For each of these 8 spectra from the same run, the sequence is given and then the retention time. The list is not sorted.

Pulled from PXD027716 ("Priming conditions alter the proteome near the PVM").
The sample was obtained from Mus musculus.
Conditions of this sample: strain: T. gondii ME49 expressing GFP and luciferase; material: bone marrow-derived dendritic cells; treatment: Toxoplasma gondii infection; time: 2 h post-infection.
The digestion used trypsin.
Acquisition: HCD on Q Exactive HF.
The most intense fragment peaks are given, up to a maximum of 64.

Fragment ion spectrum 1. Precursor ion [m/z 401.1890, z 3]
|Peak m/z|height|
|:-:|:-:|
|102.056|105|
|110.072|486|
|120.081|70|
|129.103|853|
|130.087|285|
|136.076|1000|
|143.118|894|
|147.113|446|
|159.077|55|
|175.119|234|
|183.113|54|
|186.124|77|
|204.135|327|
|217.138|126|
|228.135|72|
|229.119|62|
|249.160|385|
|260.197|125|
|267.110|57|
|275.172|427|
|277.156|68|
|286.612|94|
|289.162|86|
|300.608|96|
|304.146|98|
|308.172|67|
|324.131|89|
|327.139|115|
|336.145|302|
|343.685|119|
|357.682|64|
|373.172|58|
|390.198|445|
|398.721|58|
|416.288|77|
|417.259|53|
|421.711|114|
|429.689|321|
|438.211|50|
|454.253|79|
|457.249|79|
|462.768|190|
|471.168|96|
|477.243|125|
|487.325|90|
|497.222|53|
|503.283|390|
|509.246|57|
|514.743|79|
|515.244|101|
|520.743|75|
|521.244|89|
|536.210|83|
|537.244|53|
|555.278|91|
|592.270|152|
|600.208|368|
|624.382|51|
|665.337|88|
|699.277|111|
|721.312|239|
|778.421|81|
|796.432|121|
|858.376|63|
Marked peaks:
y1-H2O	129.103
Imm-H	110.072
y1	147.113
y4	390.198
y3	275.172
y5	503.283
b5	600.208
y2	204.135
y1-NH3	130.087
b6	699.277
Imm-E	102.056
b4	471.168
b5 2+	300.608
b3	324.131
b5-CH4SO	536.210
y2-H2O	186.124
y4-NH3	373.172
a2	159.077
Shortlist:
#1 AN(deam)HM(ox)EVLDAGK, 0.95
Eluted at 19.6 min

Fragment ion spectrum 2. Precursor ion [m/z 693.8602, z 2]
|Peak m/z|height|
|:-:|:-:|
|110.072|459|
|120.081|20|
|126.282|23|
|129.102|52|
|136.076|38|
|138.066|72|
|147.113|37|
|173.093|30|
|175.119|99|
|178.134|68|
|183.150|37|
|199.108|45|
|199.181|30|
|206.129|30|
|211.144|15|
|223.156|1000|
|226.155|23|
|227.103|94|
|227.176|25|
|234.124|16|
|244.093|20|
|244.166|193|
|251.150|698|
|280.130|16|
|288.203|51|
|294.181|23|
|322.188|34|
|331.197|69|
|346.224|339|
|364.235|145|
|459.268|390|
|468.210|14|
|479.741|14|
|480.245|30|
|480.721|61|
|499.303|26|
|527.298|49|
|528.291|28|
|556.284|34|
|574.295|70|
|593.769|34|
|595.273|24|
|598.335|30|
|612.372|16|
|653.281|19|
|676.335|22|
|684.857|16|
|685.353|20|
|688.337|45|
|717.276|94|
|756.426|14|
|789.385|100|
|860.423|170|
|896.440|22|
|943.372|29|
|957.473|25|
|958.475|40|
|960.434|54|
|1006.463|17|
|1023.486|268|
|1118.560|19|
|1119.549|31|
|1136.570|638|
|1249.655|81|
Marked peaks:
a2	223.156
b2	251.150
y10	1136.570
Imm-H	110.072
y4	459.268
b3-H2O	346.224
y9	1023.486
y8	860.423
b3	364.235
y7	789.385
y1	175.119
y11	1249.655
y5	574.295
y2	288.203
b4	527.298
y6	688.337
Imm-Y	136.076
y10-NH3	1119.549
int IL-CO	199.181
b5	598.335
int AT	173.093
a4	499.303
int IL	227.176
prec-NH3 2+	685.353
y10-H2O	1118.560
y9-NH3	1006.463
prec-H2O 2+	684.857
Shortlist:
#1 HILYATNN(deam)GNIR, 0.99
Eluted at 30.4 min

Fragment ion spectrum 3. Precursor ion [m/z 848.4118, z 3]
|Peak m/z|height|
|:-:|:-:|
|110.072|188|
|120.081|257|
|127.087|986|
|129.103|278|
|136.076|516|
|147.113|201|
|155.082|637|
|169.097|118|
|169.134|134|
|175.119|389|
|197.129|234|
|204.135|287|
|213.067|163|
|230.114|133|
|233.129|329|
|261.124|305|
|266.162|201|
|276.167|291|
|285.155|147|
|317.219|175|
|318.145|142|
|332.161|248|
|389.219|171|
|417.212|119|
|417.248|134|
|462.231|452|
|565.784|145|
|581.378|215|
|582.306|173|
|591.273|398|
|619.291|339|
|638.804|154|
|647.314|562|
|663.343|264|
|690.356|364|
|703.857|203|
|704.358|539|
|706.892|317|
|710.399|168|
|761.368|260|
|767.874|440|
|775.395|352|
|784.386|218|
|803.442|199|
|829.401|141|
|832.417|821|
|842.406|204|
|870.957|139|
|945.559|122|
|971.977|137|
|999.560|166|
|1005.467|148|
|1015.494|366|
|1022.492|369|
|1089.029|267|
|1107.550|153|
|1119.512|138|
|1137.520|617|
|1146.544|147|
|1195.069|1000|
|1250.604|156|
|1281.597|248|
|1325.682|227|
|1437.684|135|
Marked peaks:
y8	832.417
y10	1137.520
b11 2+	647.314
y6	704.358
Imm-Y	136.076
y4	462.231
y5	591.273
y1	175.119
y9	1022.492
y7	775.395
a2	233.129
b2	261.124
y2	276.167
b13 2+	761.368
b3	332.161
prec-H2O 3+	842.406
b12 2+	703.857
int HK	266.162
Imm-H	110.072
b5	582.306
b6	710.399
y11	1250.604
b11-NH3 2+	638.804
y9-NH3	1005.467
y10-H2O	1119.512
int PA	169.097
Shortlist:
#1 YPALHKPENQDIDW(kyn)GALEGETR, 0.90
Eluted at 46.7 min

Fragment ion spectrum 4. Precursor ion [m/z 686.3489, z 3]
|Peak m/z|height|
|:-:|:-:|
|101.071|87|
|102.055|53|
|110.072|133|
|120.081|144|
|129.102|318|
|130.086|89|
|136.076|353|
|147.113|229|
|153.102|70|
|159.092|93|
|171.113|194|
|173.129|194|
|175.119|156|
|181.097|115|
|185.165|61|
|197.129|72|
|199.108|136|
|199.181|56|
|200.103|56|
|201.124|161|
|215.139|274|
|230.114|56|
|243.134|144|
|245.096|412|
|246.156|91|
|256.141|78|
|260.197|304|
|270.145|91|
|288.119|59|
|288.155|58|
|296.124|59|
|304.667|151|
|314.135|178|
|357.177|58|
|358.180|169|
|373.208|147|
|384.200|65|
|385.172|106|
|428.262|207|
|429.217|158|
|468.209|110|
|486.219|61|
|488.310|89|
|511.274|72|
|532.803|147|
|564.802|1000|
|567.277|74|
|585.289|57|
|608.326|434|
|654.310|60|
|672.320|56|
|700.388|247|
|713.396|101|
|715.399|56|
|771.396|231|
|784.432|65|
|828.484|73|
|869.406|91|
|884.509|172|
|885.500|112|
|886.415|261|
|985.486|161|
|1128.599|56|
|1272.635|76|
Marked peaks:
y5	608.326
Imm-Y	136.076
y7	886.415
y6	771.396
a2	171.113
b3	314.135
y8	985.486
y1	175.119
y5 2+	304.667
b2	199.108
Imm-H	110.072
b2-H2O	181.097
b5-H2O	468.209
b4	385.172
int TVS-H2O	270.145
y2	246.156
Imm-Q	101.071
y4 2+	256.141
y11	1272.635
b6-H2O	567.277
y4	511.274
b5	486.219
b7-H2O	654.310
b3-H2O	296.124
int TDA	288.119
int TVS	288.155
a4	357.177
b6	585.289
b7	672.320
Shortlist:
#1 PTDATVSLSSLVDYPHQAR, 0.99
Eluted at 54.3 min

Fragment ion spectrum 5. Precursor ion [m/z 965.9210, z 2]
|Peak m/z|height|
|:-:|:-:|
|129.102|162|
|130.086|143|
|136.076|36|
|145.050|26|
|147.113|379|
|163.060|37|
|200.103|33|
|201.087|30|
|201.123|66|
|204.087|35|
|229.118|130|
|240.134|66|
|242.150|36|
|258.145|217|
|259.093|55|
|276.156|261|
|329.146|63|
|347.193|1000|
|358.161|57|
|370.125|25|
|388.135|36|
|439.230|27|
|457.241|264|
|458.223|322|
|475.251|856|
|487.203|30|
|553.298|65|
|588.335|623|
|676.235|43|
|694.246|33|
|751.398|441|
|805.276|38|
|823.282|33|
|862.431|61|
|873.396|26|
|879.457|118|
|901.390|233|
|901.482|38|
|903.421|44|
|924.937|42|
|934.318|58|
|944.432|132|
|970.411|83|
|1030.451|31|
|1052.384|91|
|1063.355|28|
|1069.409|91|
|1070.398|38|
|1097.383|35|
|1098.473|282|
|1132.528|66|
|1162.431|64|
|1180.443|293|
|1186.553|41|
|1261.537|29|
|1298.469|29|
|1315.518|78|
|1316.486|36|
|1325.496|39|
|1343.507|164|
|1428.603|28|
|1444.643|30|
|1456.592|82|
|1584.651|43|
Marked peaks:
y3	347.193
y4	475.251
y5	588.335
y6	751.398
y1	147.113
y4-NH3	458.223
b9	1180.443
y4-H2O	457.241
y2	276.156
b7	901.390
y2-H2O	258.145
b10	1343.507
y1-H2O	129.102
y1-NH3	130.086
b2	229.118
y7	879.457
b8	1052.384
b11	1456.592
a10	1315.518
a2	201.123
b9-H2O	1162.431
int QAE	329.146
y7-NH3	862.431
b3	358.161
int EE	259.093
b12	1584.651
y9	1186.553
b10-H2O	1325.496
int LQ	242.150
int EEE	388.135
Imm-Y	136.076
int QA	200.103
y8	1030.451
int AE	201.087
b4	487.203
y11	1444.643
a11	1428.603
a7	873.396
int EEE-H2O	370.125
Shortlist:
#1 VEEEEERC(triox)QYLQAEK, 0.90
Eluted at 32.1 min

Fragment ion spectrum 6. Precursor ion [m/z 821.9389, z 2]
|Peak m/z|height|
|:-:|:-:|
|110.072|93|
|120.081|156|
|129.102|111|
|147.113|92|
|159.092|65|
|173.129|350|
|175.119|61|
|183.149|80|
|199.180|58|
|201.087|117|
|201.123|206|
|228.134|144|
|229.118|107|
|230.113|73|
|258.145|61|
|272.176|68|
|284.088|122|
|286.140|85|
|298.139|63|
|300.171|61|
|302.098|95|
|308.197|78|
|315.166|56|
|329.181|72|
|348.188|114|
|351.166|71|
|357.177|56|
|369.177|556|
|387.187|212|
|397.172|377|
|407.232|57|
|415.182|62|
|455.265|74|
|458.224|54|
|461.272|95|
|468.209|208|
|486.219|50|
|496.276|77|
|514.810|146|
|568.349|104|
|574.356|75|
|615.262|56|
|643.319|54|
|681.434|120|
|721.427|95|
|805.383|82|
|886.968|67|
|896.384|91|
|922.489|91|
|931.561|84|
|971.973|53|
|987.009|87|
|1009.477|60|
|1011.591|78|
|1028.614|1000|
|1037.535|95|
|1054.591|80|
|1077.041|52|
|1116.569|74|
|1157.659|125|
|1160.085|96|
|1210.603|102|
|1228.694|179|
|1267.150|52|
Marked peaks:
y9	1028.614
b4-H2O	397.172
int LS-CO	173.129
a4	387.187
b5-H2O	468.209
int LS	201.123
y11	1228.694
Imm-F	120.081
y9 2+	514.810
y10	1157.659
b3-H2O	284.088
int PPIFLL	681.434
int AE	201.087
y3	348.188
y1-H2O	129.102
int PPIFL	568.349
y4	461.272
y6	721.427
b3	302.098
y1	147.113
int N(deam)GI	286.140
y8	931.561
y9-NH3	1011.591
int PPI	308.197
y5	574.356
int PPIF	455.265
int AEP	298.139
b4	415.182
int LSN	315.166
int N(deam)GIA	357.177
b6	615.262
a5	458.224
b5	486.219
Shortlist:
#1 EN(deam)GIAEPPIFLLSNK, 0.95
Eluted at 64.6 min

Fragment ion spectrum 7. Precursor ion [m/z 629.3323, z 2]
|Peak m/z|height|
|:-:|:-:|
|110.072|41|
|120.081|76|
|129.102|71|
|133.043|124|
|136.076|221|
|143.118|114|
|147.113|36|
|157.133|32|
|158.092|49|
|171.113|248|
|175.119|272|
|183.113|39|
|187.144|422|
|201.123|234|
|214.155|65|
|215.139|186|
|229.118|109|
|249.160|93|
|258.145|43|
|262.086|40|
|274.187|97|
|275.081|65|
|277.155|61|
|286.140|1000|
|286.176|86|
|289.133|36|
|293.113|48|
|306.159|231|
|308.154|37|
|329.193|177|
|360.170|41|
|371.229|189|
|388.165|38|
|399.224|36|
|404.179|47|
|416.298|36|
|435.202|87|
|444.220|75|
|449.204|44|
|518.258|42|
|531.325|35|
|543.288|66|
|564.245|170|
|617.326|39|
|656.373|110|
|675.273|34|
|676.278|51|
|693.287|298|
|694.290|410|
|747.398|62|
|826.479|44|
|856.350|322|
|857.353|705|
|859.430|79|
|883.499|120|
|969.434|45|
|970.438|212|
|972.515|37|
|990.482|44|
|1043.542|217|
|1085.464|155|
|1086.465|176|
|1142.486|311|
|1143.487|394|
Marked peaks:
a2	187.144
y1	175.119
b2	215.139
y3	329.193
Imm-C(cam)	133.043
y9	883.499
y6	656.373
y4	444.220
y5	543.288
y1-NH3	158.092
y8	826.479
Shortlist:
#1 TLC(cam)GGIIVN(deam)GPR, 0.99
Eluted at 42.9 min

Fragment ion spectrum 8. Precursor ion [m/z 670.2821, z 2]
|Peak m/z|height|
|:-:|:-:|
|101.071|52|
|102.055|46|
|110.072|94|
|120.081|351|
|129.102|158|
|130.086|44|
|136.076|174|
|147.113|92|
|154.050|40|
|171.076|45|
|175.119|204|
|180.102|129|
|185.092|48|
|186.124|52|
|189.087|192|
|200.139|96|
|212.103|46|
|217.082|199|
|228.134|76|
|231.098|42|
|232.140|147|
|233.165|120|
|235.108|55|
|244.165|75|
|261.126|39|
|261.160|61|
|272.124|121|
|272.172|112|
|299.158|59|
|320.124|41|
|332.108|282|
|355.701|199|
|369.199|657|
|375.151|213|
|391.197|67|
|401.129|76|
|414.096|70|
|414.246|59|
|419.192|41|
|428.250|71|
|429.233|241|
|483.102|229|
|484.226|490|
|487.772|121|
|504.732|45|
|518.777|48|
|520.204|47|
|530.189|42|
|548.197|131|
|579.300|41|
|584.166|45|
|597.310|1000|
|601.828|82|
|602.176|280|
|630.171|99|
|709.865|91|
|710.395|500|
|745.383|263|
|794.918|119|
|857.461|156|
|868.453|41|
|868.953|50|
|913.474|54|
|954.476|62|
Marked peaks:
y5	597.310
y3	369.199
y6	710.395
y4	484.226
Imm-F	120.081
b3	332.108
a5	602.176
y7 2+	429.233
b4	483.102
y1	175.119
b2	217.082
y6 2+	355.701
a2	189.087
y7	857.461
y2	232.140
int FI-CO	233.165
b5	630.171
Imm-H	110.072
int DC(triox)F	414.096
int FI	261.160
y5 2+	299.158
Imm-E	102.055
y8 2+	504.732
y5-H2O	579.300
Shortlist:
#1 SEDC(triox)FILDHGR, 0.90
Eluted at 44.2 min